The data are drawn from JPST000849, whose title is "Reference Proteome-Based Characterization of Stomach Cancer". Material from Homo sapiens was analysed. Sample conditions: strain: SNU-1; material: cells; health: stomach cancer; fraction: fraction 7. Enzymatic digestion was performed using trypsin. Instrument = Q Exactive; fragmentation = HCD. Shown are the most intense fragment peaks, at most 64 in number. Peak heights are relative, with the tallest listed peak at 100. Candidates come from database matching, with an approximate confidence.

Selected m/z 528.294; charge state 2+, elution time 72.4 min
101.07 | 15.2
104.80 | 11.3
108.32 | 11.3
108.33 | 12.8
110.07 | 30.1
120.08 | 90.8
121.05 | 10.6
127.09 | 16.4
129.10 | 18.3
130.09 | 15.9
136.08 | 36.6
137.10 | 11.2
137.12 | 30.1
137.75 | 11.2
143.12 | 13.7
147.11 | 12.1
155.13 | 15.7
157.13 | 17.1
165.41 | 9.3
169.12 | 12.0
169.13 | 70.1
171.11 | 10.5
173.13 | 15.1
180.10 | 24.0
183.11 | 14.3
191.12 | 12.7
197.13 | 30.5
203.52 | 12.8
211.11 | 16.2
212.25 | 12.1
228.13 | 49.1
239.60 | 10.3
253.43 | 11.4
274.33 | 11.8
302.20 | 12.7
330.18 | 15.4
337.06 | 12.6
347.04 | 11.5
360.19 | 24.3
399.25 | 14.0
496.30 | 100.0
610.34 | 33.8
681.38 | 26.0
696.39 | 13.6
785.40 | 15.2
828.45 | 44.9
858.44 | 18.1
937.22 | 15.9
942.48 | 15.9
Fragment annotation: 155.13 [y1], 302.20 [y2], 399.25 [y3], 496.30 [y4], 610.34 [y5], 681.38 [y6], 828.45 [y7], 942.48 [y8], 228.13 [b2], 137.12 [y1-H2O], 211.11 [b2-NH3], 120.08 [immonium F]
Suggested sequence: LNFANPPFK[Label:13C(6)15N(2)]
P(correct): 0.99
Alternative assignments: none in contention
Calculated mass: 1054.5691 Da; Bonds covered: 8 of 8; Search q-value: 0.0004; Source protein: Dual specificity mitogen-activated protein kinase kinase 4 (MAP2K4, P45985); Location: 46-54; Precursor neutral mass: 1054.573 Da; Order taken from the database: none